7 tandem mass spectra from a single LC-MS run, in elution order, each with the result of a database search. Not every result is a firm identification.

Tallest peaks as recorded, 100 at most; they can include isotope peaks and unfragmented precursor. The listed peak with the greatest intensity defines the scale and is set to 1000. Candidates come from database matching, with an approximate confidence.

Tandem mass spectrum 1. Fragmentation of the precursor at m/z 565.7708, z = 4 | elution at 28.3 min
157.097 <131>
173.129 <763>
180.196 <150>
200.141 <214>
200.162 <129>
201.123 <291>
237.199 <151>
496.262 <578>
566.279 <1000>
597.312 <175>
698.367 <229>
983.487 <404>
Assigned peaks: 496.26 y4 | 597.31 y5 +T | 698.37 y6 +T | 983.49 y9 +PST | 201.12 b2 +TV | 173.13 a2
Peptide candidates:
- TVNKSETSNNNSPSTTTPHSR selected as M+1: 0.90
Intensity explained: 58%

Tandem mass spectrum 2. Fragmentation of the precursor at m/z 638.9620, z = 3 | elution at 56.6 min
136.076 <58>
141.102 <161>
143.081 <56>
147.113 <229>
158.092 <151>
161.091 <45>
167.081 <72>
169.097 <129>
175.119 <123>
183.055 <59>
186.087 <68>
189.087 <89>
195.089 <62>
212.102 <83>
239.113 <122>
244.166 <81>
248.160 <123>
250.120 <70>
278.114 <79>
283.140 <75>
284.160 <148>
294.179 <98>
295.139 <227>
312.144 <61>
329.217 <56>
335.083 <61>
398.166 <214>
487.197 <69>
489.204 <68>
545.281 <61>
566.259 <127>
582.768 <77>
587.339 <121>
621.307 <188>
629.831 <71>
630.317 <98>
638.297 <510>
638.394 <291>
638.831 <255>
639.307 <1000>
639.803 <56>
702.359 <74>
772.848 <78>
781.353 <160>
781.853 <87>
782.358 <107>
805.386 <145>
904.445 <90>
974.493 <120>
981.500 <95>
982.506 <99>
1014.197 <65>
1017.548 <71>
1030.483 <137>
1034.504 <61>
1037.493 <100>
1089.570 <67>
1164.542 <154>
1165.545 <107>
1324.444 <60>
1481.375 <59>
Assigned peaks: 147.11 y1 +K | 587.34 y4 +HFR | 294.18 y4++ | 702.36 y5 +N(+0.98) | 1164.54 y9 | 582.77 y9++ | 781.35 y13++ | 186.09 b2 +NA | 283.14 b3 +P | 772.85 y13-NH3++ | 158.09 a2 | 398.17 PNAD internal | 566.26 PAPNAD internal | 136.08 imm(Y) | 781.85 y13++ M+1 | 782.36 y13++ M+2 | 1165.55 y9 M+1
Peptide candidates:
- NAPAPNADPYSDN(+0.98)HFRK: 0.98
Intensity explained: 26%

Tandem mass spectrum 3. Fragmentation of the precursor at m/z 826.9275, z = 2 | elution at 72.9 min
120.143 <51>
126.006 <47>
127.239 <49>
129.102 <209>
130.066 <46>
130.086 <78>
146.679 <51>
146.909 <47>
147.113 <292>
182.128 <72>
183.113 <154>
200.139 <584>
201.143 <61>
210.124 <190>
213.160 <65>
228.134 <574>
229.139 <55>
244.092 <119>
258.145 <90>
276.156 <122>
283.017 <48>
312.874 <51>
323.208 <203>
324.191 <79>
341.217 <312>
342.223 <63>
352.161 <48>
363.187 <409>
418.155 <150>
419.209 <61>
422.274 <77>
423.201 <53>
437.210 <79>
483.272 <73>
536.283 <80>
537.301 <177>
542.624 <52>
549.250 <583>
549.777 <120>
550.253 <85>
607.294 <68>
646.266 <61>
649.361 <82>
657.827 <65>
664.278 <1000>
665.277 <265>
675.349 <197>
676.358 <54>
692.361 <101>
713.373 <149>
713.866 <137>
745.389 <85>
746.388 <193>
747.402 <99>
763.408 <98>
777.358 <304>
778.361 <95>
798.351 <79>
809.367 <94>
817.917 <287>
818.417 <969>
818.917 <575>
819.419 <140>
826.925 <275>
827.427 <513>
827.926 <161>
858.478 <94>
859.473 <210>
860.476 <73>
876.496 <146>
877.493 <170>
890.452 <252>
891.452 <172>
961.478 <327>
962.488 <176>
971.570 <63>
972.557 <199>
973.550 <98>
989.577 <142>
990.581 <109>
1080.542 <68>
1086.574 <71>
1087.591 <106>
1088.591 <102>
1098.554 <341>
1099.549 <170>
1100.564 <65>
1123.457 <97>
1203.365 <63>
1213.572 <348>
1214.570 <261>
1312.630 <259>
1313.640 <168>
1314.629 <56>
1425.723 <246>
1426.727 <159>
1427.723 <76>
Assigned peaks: 147.11 y1 +K | 276.16 y2 +E | 363.19 y3 +S | 549.25 y5 +GE | 664.28 y6 +N(+0.98) | 777.36 y7 +I | 890.45 y8 +L | 961.48 y9 +A | 1098.55 y10 +H | 549.78 y10++ | 1213.57 y11 +D | 607.29 y11++ | 1312.63 y12 +V | 1425.72 y13 +I | 713.37 y13++ | 228.13 b2 +QV | 341.22 b3 +I | 692.36 b6 +VDH | 763.41 b7 +A | 876.50 b8 +L | 989.58 b9 +I | 129.10 y1-H2O | 130.09 y1-NH3 | 258.15 y2-H2O | 646.27 y6-H2O | 437.21 y8-NH3++ | 1080.54 y10-H2O | 210.12 b2-H2O | 323.21 b3-H2O | 324.19 b3-NH3 | 422.27 b4-H2O | 537.30 b5-H2O | 675.35 b6-NH3 | 745.39 b7-H2O | 746.39 b7-NH3 | 858.48 b8-H2O | 859.47 b8-NH3 | 971.57 b9-H2O | 972.56 b9-NH3 | 1087.59 b10-NH3 | 200.14 a2 | 817.92 prec-H2O++ | 818.42 prec-NH3++ | 826.93 prec++ | 213.16 VI internal | 352.16 VDH internal | 423.20 VDHA internal | 201.14 a2 M+1 | 229.14 b2 M+1 | 342.22 b3 M+1 | 550.25 y5 M+1 | 665.28 y6 M+1 | 676.36 b6-NH3 M+1 | 778.36 y7 M+1 | 818.92 prec-NH3++ M+1 | 819.42 prec-NH3++ M+2 | 827.43 prec++ M+1 | 827.93 prec++ M+2 | 860.48 b8-NH3 M+1 | 891.45 y8 M+1 | 962.49 y9 M+1 | 990.58 b9 M+1 | 1088.59 b10-NH3 M+1 | 1099.55 y10 M+1 | 1214.57 y11 M+1 | 1313.64 y12 M+1 | 1426.73 y13 M+1 | 1427.72 y13 M+2
Peptide candidates:
- QVIVDHALIN(+0.98)GESEK: 0.99
Intensity explained: 86%

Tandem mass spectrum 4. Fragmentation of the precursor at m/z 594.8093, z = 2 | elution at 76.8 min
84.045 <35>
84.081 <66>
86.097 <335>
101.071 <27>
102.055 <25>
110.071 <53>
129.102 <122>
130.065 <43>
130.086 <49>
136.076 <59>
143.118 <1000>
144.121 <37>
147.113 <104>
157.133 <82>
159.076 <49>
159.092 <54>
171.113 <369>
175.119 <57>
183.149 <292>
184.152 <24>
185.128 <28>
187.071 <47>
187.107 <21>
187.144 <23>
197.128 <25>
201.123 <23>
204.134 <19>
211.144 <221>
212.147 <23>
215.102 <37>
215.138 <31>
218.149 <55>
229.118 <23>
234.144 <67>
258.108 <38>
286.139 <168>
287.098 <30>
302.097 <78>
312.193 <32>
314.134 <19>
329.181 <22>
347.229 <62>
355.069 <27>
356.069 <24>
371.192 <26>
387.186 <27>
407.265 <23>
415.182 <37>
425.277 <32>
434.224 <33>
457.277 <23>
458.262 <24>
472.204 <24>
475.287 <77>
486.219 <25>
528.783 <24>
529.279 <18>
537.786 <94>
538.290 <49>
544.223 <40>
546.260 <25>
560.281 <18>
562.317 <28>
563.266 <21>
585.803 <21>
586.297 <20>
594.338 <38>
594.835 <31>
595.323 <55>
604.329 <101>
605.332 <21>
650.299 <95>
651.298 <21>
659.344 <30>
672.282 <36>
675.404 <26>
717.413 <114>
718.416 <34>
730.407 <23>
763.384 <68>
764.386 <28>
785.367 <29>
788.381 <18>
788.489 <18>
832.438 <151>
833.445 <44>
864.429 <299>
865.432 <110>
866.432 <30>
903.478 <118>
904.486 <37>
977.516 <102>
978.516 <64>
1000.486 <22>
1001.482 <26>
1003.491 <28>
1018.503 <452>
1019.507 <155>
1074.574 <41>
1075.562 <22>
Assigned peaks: 147.11 y1 +K | 234.14 y2 +S | 347.23 y3 +L | 475.29 y4 +Q | 604.33 y5 +E | 717.41 y6 +I | 832.44 y7 +D | 903.48 y8 +A | 1018.50 y9 +D | 171.11 b2 +AV | 286.14 b3 +D | 472.20 b5 +AD | 129.10 y1-H2O | 130.09 y1-NH3 | 457.28 y4-H2O | 458.26 y4-NH3 | 1000.49 y9-H2O | 1001.48 y9-NH3 | 143.12 a2 | 585.80 prec-H2O++ | 159.08 DA-CO internal | 187.07 DA internal | 187.11 VD-CO internal | 201.12 LS internal | 215.10 VD internal | 229.12 DI internal | 258.11 EQ internal | 302.10 DAD internal | 329.18 QLS internal | 371.19 IEQ internal | 415.18 DADI internal | 486.22 DIEQ internal | 84.05 imm(E-H2O) | 84.08 imm(K-NH3) | 86.10 imm(L/I) | 101.07 imm(Q) | 102.06 imm(E) | 144.12 a2 M+1 | 605.33 y5 M+1 | 718.42 y6 M+1 | 833.45 y7 M+1 | 904.49 y8 M+1 | 1019.51 y9 M+1
Peptide candidates:
- AVDADIEQLSK: 0.99
Intensity explained: 60%; Peptide ends: one end was not made by the enzyme

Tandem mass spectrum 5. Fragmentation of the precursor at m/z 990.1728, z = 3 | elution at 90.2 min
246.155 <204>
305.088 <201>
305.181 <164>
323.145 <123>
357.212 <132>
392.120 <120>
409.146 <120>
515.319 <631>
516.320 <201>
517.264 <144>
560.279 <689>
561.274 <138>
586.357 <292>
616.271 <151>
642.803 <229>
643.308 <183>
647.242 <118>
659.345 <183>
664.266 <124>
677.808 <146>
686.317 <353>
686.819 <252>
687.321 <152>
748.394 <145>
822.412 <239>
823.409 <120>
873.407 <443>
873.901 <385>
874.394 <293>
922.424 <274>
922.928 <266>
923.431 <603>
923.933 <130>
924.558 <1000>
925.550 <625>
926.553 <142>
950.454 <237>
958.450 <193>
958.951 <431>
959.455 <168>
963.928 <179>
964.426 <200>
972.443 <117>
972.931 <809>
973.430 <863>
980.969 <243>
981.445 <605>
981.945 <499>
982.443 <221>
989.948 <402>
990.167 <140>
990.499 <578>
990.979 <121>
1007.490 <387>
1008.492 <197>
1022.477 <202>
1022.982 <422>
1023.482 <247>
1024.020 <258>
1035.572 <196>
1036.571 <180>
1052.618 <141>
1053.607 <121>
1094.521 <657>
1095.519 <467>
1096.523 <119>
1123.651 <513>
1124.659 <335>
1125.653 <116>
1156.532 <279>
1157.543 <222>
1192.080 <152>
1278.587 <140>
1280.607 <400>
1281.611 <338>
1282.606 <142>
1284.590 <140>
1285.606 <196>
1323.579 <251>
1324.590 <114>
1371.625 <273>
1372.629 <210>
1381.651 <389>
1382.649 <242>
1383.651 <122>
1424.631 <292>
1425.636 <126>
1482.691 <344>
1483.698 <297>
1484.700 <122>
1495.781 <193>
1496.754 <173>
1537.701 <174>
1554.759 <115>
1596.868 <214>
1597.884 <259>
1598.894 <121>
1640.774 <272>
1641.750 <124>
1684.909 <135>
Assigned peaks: 305.18 y3 +GTK | 515.32 y5 +PI | 586.36 y6 +A | 924.56 y9 +PLQ | 1052.62 y10 +Q | 1123.65 y11 +A | 1596.87 y15 | 922.42 b8 | 1156.53 b10 +PH | 1284.59 b11 +Q | 642.80 b11++ | 1371.63 b12 +S | 686.32 b12++ | 873.41 b15++ +PYN | 958.45 b17++ +VA | 1022.48 b18++ +Q | 1035.57 y10-NH3 | 677.81 b12-NH3++ | 516.32 y5 M+1 | 643.31 b11++ M+1 | 686.82 b12++ M+1 | 687.32 b12++ M+2 | 873.90 b15++ M+1 | 923.43 b8 M+1 | 958.95 b17++ M+1 | 959.46 b17++ M+2 | 1022.98 b18++ M+1 | 1023.48 b18++ M+2 | 1036.57 y10-NH3 M+1 | 1124.66 y11 M+1 | 1125.65 y11 M+2 | 1157.54 b10 M+1 | 1372.63 b12 M+1 | 1597.88 y15 M+1 | 1598.89 y15 M+2
Peptide candidates:
- VASDTYREPHQSPYNVAQPLQAPIGTK selected as M+1: 0.90
Intensity explained: 38%

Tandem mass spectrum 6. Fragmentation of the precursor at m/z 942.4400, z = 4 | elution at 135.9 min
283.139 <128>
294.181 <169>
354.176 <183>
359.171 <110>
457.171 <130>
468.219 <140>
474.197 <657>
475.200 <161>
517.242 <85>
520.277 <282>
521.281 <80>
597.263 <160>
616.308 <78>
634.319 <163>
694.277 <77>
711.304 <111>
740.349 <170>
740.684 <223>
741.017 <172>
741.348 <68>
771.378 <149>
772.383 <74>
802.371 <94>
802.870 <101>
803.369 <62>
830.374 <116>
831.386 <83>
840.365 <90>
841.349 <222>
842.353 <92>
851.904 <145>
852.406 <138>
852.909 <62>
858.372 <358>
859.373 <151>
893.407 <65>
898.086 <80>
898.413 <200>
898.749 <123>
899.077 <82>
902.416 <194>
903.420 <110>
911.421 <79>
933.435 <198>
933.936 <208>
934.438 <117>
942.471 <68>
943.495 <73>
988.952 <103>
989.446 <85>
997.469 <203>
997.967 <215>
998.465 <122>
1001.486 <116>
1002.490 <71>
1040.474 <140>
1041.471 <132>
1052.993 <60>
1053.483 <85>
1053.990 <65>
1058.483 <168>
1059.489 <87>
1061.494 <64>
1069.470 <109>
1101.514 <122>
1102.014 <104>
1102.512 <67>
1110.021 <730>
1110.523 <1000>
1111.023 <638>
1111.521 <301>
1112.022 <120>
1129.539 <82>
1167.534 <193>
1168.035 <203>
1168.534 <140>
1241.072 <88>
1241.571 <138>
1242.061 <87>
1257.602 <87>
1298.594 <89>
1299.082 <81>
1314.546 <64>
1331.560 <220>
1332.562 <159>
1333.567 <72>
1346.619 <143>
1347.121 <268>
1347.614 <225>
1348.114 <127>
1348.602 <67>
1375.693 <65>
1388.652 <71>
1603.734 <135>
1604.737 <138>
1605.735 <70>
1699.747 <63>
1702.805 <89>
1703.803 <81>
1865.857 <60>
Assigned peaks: 294.18 y2 +FK | 520.28 y4 +PE | 634.32 y5 +N | 771.38 y6 +H | 902.42 y7 +M | 1001.49 y8 +V | 1129.54 y9 +Q | 1257.60 y10 +Q | 1388.65 y11 +M | 1603.73 y13 +NT | 802.37 y13++ | 1702.81 y14 +V | 851.90 y14++ | 1865.86 y15 +Y | 933.44 y15++ | 997.47 y16++ +Q | 1061.49 y17++ +Q | 1110.02 y18++ +P | 740.35 y18+++ | 1167.53 y19++ +D | 1241.07 y20++ +F | 911.42 b10 | 1058.48 b11 +F | 616.31 y5-H2O | 988.95 y16-NH3++ | 1101.51 y18-NH3++ | 893.41 b10-H2O | 1040.47 b11-H2O | 283.14 PNA internal | 354.18 PQQ internal | 468.22 PNAGQ internal | 474.20 NFDP internal | 517.24 PQQY internal | 597.26 PNAGQE internal | 475.20 NFDP internal M+1 | 521.28 y4 M+1 | 740.68 y18+++ M+1 | 741.02 y18+++ M+2 | 741.35 y18+++ M+3 | 772.38 y6 M+1 | 802.87 y13++ M+1 | 803.37 y13++ M+2 | 852.41 y14++ M+1 | 852.91 y14++ M+2 | 903.42 y7 M+1 | 933.94 y15++ M+1 | 934.44 y15++ M+2 | 989.45 y16-NH3++ M+1 | 997.97 y16++ M+1 | 998.47 y16++ M+2 | 1002.49 y8 M+1 | 1041.47 b11-H2O M+1 | 1059.49 b11 M+1 | 1102.01 y18-NH3++ M+1 | 1102.51 y18-NH3++ M+2 | 1110.52 y18++ M+1 | 1111.02 y18++ M+2 | 1111.52 y18++ M+3 | 1168.04 y19++ M+1 | 1168.53 y19++ M+2 | 1241.57 y20++ M+1 | 1604.74 y13 M+1 | 1605.74 y13 M+2 | 1703.80 y14 M+1
Peptide candidates:
- SIPNAGQEGGFP(+15.99)NFDPQQYVNTMQQVMHNPEFK selected as M+1: 0.90
Intensity explained: 71%

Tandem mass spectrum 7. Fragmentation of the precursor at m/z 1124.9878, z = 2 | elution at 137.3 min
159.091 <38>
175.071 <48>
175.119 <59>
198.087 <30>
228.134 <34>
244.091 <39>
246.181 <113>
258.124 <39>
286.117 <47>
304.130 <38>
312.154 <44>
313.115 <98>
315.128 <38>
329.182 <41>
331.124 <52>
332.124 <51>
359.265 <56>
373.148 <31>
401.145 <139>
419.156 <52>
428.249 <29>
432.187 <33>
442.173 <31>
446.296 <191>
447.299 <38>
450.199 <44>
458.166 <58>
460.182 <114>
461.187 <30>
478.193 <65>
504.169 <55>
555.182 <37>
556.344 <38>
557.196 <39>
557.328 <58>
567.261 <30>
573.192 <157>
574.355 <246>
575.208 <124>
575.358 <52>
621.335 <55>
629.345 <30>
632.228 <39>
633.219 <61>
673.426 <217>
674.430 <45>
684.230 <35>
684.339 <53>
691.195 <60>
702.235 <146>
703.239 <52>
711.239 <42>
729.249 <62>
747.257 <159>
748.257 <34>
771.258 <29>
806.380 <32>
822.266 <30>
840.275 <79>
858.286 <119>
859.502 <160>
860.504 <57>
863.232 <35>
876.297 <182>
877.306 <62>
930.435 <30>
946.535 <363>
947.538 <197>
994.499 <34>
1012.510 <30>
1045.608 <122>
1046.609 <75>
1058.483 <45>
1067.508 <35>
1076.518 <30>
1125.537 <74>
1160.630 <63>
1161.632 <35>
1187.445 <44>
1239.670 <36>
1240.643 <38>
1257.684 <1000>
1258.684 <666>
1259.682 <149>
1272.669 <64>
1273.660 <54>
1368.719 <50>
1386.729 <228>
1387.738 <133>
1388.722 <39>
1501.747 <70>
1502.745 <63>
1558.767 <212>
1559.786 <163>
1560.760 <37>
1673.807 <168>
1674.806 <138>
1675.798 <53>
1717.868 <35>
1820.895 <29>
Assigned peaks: 246.18 y2 +VK | 359.27 y3 +L | 446.30 y4 +S | 574.36 y5 +Q | 673.43 y6 +V | 859.50 y7 +W | 946.54 y8 +S | 1045.61 y9 +V | 1160.63 y10 +D | 1257.68 y11 +P | 629.35 y11++ | 1386.73 y12 +E | 1501.75 y13 +D | 1558.77 y14 +G | 1673.81 y15 +D | 175.07 b2 +SS | 691.20 b6 | 556.34 y5-H2O | 557.33 y5-NH3 | 1239.67 y11-H2O | 1240.64 y11-NH3 | 1368.72 y12-H2O | 244.09 b3-H3PO4 | 331.12 b4-H3PO4 | 478.19 b5-H3PO4 | 228.13 VQ internal | 312.15 PDV internal | 329.18 QSL internal | 428.25 VQSL internal | 684.34 PDVSWV internal | 159.09 imm(W) | 447.30 y4 M+1 | 575.36 y5 M+1 | 674.43 y6 M+1 | 860.50 y7 M+1 | 947.54 y8 M+1 | 1046.61 y9 M+1 | 1161.63 y10 M+1 | 1258.68 y11 M+1 | 1259.68 y11 M+2 | 1387.74 y12 M+1 | 1502.75 y13 M+1 | 1674.81 y15 M+1 | 1675.80 y15 M+2
Peptide candidates:
- SSS(+79.97)SFDGDEPDVSWVQSLVK: 0.55
- SSSS(+79.97)FDGDEPDVSWVQSLVK: 0.35

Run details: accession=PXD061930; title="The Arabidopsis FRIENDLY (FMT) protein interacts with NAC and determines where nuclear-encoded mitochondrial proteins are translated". This sample is of Arabidopsis thaliana origin. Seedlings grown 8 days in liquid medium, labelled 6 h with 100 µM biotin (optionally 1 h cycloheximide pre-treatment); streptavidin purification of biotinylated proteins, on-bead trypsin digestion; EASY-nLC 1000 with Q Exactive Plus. Sample conditions: material: seedlings; time: 8 days growth, 6 h biotin labelling; medium: liquid medium; extract: streptavidin-purified biotinylated proteins, on-bead trypsin digest. The digesting enzyme was trypsin. For these measurements the instrument was Q Exactive Plus.